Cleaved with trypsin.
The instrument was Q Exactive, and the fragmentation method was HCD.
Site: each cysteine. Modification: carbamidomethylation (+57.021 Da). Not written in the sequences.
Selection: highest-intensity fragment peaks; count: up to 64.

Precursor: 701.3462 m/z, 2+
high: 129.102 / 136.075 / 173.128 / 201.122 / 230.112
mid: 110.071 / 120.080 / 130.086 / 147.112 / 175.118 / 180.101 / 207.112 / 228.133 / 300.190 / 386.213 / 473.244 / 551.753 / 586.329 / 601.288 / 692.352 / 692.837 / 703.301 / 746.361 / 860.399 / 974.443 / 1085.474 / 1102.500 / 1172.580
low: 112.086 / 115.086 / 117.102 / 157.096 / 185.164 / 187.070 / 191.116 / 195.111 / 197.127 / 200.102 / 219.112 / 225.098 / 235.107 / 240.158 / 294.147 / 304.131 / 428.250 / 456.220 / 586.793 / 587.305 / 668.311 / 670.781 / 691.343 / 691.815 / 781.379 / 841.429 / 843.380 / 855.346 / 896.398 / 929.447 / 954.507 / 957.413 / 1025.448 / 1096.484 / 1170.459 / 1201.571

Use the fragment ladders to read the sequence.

The precursor m/z of 701.3462 at charge 2+ translates to a neutral mass of 1400.678 Da.

y fragments, read from the C-terminus, starting with one water and one proton (19.018):
y2 230.112: +211.094 = a gap consistent with N + P
y3 386.213: +156.101 = R
y4 473.244: +87.031 = S
y5 586.329: +113.085 = L/I
y6 746.361: +160.032 = C(+57.02)
y7 860.399: +114.038 = N
y8 974.443: +114.044 = N
y9 1102.500: +128.057 = Q
y10 1201.571: +99.071 = V
What is left from the last y ion to MH+: 200.11 = a gap consistent with L/I + S, or T + V

Starting from a proton (1.007), the b series reads from the N-terminus:
b2 201.122: +200.115 = a gap consistent with L/I + S, or T + V
b3 300.190: +99.068 = V
b4 428.250: +128.060 = Q
b ion 929.447: +501.197 = a gap, not read here
b ion 1172.580: +243.133 = a gap consistent with D + K, or R + S
MH+ minus water minus the last b ion: 211.09 = a gap consistent with N + P

Result: [200.115 Da]VQNNCLSR[211.094 Da], incomplete where a mass is shown. Each L may be isoleucine.

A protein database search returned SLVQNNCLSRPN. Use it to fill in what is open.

SL weighs 200.116, for the gap of 200.115.
PN weighs 211.096, for the gap of 211.094.
Its calculated mass is 1400.683 Da, and the precursor gives 1400.678.

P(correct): 99%
Assigned peaks: 173.13: a2, 230.11: y2, 201.12: b2, 473.24: y4, 974.44: y8, 1172.58: b10, 1102.50: y9, 692.84: precursor-NH3²⁺, 601.29: y10²⁺, 860.40: y7, 386.21: y3, 746.36: y6, 551.75: y9²⁺, 228.13: VQ internal, 300.19: b3, 1085.47: y9-NH3, 586.33: y5, 957.41: y8-NH3, 1201.57: y10, 112.09: R-NH3 immonium, 843.38: y7-NH3, 586.79: b10²⁺, 456.22: y4-NH3, 428.25: b4, 929.45: b8